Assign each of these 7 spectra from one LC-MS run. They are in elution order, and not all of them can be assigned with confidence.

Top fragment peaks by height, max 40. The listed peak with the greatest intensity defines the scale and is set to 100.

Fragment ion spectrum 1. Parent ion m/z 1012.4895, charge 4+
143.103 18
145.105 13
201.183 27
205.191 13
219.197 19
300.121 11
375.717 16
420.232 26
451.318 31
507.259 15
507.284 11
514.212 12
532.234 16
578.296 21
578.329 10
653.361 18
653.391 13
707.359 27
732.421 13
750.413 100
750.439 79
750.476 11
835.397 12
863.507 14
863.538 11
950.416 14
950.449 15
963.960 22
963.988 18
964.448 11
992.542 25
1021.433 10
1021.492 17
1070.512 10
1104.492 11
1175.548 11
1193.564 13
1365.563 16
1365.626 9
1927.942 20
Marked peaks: 300.12 -> internal PDS, 375.72 -> y(4) 2+, 420.23 -> b(1), 451.32 -> y(1), 507.28 -> b(2), 514.21 -> internal PDSVD, 578.30 -> b(3), 653.39 -> y(3), 707.36 -> b(4), 732.42 -> y(4)-H2O, 750.44 -> y(4), 835.40 -> b(5), 863.51 -> y(5), 950.45 -> b(6), 963.99 -> b(13) 2+, 992.54 -> y(6), 1021.49 -> b(7), 1104.49 -> b(8)-H2O, 1175.55 -> b(9)-H2O, 1193.56 -> b(9), 1365.63 -> b(11)
Putative IDs:
1. (+304.21)-DSAEQDATAGDK(+304.21)EPDSVDNASENVEIPSDK(+304.21) isolated at M+1 (70%)
2. (+304.21)-DSAEQDATAGDK(+304.21)EPDSVDN(+0.98)ASENVEIPSDK(+304.21) (15%)
3. (+304.21)-DSAEQDATAGDK(+304.21)EPDSVDNASEN(+0.98)VEIPSDK(+304.21) (10%)
The extra dalton could be deamidation or an isotope peak.

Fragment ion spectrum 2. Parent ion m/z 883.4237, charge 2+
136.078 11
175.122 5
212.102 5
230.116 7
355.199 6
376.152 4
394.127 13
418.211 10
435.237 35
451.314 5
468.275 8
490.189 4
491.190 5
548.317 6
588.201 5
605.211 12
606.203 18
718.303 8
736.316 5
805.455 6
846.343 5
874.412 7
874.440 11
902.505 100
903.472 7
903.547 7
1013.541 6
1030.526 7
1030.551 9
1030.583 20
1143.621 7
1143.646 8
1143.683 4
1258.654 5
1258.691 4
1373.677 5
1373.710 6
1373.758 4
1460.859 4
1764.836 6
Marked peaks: 136.08 -> immonium Y, 175.12 -> y(1), 212.10 -> b(2)-H2O, 230.12 -> b(2), 355.20 -> internal PGSI, 376.15 -> b(3)-NH3, 394.13 -> internal YDD, 418.21 -> y(3)-NH3, 435.24 -> y(3), 490.19 -> b(4)-H2O, 491.19 -> b(4)-NH3, 548.32 -> y(4), 605.21 -> b(5)-H2O, 606.20 -> b(5)-NH3, 718.30 -> b(6)-H2O, 736.32 -> b(6), 805.46 -> y(7), 846.34 -> b(7)-H2O, 874.44 -> precursor-H2O 2+, 902.51 -> y(8), 1013.54 -> y(9)-NH3, 1030.58 -> y(9), 1143.65 -> y(10), 1258.69 -> y(11), 1373.71 -> y(12)
Putative IDs:
1. QTYDDIQPGSIIPYR (99%)
Calculated monoisotopic mass: 1764.8683 Da | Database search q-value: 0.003

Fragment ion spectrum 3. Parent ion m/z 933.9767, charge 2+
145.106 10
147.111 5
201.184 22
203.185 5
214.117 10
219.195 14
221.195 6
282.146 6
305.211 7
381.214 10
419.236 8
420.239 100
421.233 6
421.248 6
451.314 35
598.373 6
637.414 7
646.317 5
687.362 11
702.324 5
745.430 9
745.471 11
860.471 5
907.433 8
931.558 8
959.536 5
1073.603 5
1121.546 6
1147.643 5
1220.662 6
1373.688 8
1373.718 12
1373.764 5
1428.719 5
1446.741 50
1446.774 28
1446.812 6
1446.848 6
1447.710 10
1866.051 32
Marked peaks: 214.12 -> internal NV, 305.21 -> whole tag, 420.24 -> b(1), 421.25 -> b(1) iso1, 451.31 -> y(1), 598.37 -> y(2), 646.32 -> b(3), 745.47 -> y(3), 860.47 -> y(4), 907.43 -> b(5), 959.54 -> y(5), 1073.60 -> y(6), 1121.55 -> b(7), 1220.66 -> y(7), 1428.72 -> y(9)-H2O, 1446.74 -> y(9)
Putative IDs:
1. (+304.21)-DPEFNVDFFK(+304.21) isolated at M+1 (99%)
Calculated monoisotopic mass: 1864.9821 Da | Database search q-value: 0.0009

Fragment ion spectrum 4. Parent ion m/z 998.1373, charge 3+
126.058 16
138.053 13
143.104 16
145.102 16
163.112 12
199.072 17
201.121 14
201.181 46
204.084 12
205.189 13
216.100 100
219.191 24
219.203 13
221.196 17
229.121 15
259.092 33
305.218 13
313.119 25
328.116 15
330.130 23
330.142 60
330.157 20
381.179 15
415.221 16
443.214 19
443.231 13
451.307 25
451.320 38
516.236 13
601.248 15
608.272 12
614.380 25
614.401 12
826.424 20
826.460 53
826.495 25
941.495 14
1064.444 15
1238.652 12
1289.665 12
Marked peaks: 199.07 -> b(2)-NH3, 201.12 -> internal VE-CO, 216.10 -> b(2), 229.12 -> internal VE, 305.22 -> whole tag, 313.12 -> b(3)-NH3, 328.12 -> internal DPD, 330.14 -> b(3), 443.23 -> b(4), 451.32 -> y(1), 614.38 -> y(2), 826.46 -> y(4), 941.50 -> y(5), 1289.67 -> y(8)
Putative IDs:
1. TNNIVAVEFDTFTNHGYQDPDYK(+304.21) (90%)
Calculated monoisotopic mass: 2991.4193 Da | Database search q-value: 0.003

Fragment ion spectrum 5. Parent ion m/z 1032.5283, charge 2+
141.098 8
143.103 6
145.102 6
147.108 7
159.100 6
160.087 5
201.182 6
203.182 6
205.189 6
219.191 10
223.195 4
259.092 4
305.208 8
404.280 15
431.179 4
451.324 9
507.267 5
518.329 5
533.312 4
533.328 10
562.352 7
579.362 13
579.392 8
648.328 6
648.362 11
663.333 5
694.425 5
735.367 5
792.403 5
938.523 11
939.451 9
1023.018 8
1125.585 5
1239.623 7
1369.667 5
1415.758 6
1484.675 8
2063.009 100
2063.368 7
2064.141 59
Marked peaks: 305.21 -> whole tag, 404.28 -> b(1), 451.32 -> y(1), 533.33 -> b(2), 562.35 -> y(2)-NH3, 579.39 -> y(2), 648.36 -> b(3), 694.43 -> y(3), 735.37 -> b(4), 792.40 -> b(5), 938.52 -> y(5), 939.45 -> b(6), 1023.02 -> precursor-H2O 2+, 1125.59 -> b(7), 1369.67 -> b(9), 1415.76 -> y(9), 1484.68 -> b(10)
Putative IDs:
1. (+304.21)-VEDSGFWLMDQK(+304.21) isolated at M+1 (99%)
Calculated monoisotopic mass: 2062.0655 Da | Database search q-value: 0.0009

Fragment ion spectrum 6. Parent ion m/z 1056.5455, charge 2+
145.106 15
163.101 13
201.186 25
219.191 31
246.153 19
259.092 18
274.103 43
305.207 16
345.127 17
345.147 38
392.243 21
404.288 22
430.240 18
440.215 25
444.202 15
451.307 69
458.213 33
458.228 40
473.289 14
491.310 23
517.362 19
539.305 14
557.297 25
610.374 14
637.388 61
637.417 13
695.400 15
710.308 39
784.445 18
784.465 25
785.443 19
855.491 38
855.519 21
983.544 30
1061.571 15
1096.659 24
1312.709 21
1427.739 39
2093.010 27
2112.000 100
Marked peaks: 274.10 -> b(3), 305.21 -> whole tag, 345.15 -> b(4), 440.22 -> b(5)-H2O, 451.31 -> y(1), 458.23 -> b(5), 557.30 -> b(6), 637.39 -> y(2), 784.47 -> y(3), 855.49 -> y(4), 983.54 -> y(5), 1096.66 -> y(6), 1312.71 -> y(8), 1427.74 -> y(9)
Putative IDs:
1. SDAAIVQDSELQAFWK(+304.21) (50%)
2. SDAALVQDSELQAFWK(+304.21) (50%)
I/L variants: identical fragment masses.

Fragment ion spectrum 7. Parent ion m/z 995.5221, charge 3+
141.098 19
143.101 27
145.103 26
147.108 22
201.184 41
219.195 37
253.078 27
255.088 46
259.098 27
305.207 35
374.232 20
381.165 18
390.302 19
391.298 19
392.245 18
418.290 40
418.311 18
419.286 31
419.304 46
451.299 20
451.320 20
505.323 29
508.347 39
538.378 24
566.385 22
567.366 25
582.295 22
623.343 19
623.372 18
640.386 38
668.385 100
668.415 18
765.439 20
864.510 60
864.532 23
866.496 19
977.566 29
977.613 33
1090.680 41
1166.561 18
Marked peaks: 305.21 -> whole tag, 392.25 -> b(1), 451.32 -> y(1), 505.32 -> b(2), 508.35 -> y(2), 623.37 -> y(3), 640.39 -> a(3), 668.39 -> b(3), 765.44 -> b(4), 864.51 -> b(5), 977.61 -> b(6), 1090.68 -> b(7), 1166.56 -> y(8)
Putative IDs:
1. (+304.21)-SLYPVLLSNGNLLEEGDLEN(+0.98)GK(+304.21) isolated at M+1 (90%)
Calculated monoisotopic mass: 2982.6011 Da

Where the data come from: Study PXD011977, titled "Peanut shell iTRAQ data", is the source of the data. Organism(s): Arachis hypogaea. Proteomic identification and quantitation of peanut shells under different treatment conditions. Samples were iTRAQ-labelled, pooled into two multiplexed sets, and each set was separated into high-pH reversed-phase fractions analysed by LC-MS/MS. Sample conditions: run type: fraction series; material: shell; extract: high-pH reversed-phase peptide fraction; itraq channels: mixed treatment conditions. The digesting enzyme was trypsin. Mass spectrometer: TripleTOF 5600.